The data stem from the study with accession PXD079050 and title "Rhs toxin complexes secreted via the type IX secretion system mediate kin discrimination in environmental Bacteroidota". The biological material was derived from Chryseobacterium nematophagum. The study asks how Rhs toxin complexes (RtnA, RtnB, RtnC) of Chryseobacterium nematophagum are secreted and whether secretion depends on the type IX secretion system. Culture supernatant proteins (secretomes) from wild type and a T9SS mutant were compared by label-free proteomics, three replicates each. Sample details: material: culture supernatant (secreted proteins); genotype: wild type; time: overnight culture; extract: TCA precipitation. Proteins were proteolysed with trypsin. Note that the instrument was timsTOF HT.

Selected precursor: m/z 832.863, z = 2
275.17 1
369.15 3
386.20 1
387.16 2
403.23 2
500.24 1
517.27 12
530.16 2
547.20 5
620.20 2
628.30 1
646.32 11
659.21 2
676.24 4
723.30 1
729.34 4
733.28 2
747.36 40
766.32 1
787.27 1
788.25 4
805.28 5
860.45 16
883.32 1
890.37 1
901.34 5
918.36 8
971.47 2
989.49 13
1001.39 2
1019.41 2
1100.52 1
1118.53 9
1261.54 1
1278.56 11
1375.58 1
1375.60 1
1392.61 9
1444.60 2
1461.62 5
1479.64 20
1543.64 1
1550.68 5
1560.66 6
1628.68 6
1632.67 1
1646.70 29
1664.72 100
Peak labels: 275.17 is y2 +QK; 403.23 is y3 +Q; 517.27 is y4 +N; 646.32 is y5 +E; 747.36 is y6 +T; 860.45 is y7 +I; 989.49 is y8 +E; 1118.53 is y9 +E; 1278.56 is y10 +C(cam); 1392.61 is y11 +N; 1479.64 is y12 +S; 1550.68 is y13 +A; 387.16 is b4; 547.20 is b5 +C(cam); 676.24 is b6 +E; 805.28 is b7 +E; 918.36 is b8 +I; 1019.41 is b9 +T; 386.20 is y3-17; 500.24 is y4-17; 971.47 is y8-18; 1100.52 is y9-18; 1261.54 is y10-17; 1375.58 is y11-17; 1461.62 is y12-18; 369.15 is b4-18; 530.16 is b5-17; 659.21 is b6-17; 787.27 is b7-18; 788.25 is b7-17; 901.34 is b8-17; 1001.39 is b9-18; 890.37 is a8; 1664.72 is parent
Assignment: NASNC(cam)EEITENQQK (99%)
PTMs: carbamidomethylation on C5 | Elemental formula: C64H105N21O29S | Intensity explained: 84% | Backbone bonds with an ion: 12 of 13 | Protein match: Thiol-activated cytolysin (D1631_06400, A0A3M7L8Z7) | Protein's organism: Chryseobacterium nematophagum | Stretches of unproven order: Q13-K14